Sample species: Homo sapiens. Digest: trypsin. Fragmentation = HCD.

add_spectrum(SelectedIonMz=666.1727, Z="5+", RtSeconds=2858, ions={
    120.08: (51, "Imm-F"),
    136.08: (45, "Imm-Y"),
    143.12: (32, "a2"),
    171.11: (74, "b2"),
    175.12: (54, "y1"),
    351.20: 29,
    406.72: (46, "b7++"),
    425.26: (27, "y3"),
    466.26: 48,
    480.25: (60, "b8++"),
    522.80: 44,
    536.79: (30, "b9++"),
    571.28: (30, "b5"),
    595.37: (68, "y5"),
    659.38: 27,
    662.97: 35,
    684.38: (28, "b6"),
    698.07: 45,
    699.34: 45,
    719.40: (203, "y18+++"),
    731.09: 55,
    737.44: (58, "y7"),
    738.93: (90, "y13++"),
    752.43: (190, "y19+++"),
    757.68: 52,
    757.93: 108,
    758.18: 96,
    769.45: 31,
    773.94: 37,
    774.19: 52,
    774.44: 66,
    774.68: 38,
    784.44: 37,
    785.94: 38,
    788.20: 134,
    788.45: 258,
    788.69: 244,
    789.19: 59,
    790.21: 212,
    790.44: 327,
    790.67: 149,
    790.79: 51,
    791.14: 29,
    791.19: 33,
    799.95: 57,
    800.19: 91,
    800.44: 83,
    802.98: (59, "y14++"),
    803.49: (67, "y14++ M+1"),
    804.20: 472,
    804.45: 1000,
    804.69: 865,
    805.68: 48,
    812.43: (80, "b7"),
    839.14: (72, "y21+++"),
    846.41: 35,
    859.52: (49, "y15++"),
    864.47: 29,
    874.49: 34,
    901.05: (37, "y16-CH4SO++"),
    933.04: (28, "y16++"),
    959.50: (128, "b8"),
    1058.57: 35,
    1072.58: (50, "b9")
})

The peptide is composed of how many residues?
The peptide is 28 residues long.

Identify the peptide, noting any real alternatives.
LGEDRIQFLVYQM[Oxidation]LKGLRYIHAAGIIHR
Estimated confidence: near certain, 99%